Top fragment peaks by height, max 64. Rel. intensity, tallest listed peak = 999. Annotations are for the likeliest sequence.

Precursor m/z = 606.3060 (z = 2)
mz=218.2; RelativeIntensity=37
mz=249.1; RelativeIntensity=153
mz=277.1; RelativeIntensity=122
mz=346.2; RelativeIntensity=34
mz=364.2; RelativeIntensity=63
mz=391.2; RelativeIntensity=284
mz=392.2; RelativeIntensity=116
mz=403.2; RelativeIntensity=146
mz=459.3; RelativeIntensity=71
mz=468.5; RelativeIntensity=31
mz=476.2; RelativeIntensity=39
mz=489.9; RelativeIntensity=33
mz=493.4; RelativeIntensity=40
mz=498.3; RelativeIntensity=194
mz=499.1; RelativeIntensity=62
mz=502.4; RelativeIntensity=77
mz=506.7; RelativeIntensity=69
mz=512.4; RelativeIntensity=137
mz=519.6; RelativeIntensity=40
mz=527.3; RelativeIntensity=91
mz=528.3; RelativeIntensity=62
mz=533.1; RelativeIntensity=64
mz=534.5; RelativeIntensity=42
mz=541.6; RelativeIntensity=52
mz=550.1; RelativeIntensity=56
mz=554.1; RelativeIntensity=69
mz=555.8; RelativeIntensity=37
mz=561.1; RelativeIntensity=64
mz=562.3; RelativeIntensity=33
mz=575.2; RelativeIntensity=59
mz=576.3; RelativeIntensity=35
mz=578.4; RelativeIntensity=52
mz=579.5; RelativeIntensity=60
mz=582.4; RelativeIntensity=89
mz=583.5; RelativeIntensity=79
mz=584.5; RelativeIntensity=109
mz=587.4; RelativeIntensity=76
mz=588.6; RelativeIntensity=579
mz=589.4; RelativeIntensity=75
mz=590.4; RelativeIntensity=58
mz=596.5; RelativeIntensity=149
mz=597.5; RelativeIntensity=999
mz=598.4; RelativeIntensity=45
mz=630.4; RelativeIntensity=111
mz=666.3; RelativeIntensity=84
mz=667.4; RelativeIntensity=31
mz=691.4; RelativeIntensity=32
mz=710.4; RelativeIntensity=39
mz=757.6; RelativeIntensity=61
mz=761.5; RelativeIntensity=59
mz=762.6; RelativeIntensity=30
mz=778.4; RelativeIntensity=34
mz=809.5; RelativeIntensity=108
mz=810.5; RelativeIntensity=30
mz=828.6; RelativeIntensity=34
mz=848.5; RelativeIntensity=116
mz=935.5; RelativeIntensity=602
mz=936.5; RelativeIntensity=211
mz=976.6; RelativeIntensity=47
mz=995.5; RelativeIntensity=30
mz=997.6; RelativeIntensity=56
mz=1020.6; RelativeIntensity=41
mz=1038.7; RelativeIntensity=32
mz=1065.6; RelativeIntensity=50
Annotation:
* 218.2 = y2 +AK
* 403.2 = y4 +GQ
* 502.4 = y5 +V
* 630.4 = y6 +Q
* 761.5 = y7 +M
* 848.5 = y8 +S
* 935.5 = y9 +S
* 277.1 = b2 +IY
* 364.2 = b3 +S
* 582.4 = b5 +SM
* 710.4 = b6 +Q
* 809.5 = b7 +V
* 1065.6 = b10 +GQA
* 976.6 = b9-H2O
* 249.1 = a2
* 597.5 = prec-H2O²⁺
* 762.6 = y7 isotope
* 810.5 = b7 isotope
* 936.5 = y9 isotope
Interpretation: IYSSMQVGQAK [very high, 99%]
Modifications: none
Molecular formula: C52H86N14O17S
Monoisotopic mass: 1210.6016 Da
Precursor error: -3.4 ppm
Matched intensity: 47%
Precursor neutral mass: 1210.597 Da
Specificity: one end was not made by the enzyme
Order not shown by the fragments: I1-Y2, G8-Q9

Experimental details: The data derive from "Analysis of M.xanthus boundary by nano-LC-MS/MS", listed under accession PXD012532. The sample is from Myxococcus xanthus DK 1622. Protein cleavage by trypsin. Setup: LTQ Orbitrap Velos, CID. Fragment m/z values are accurate only to about 0.5.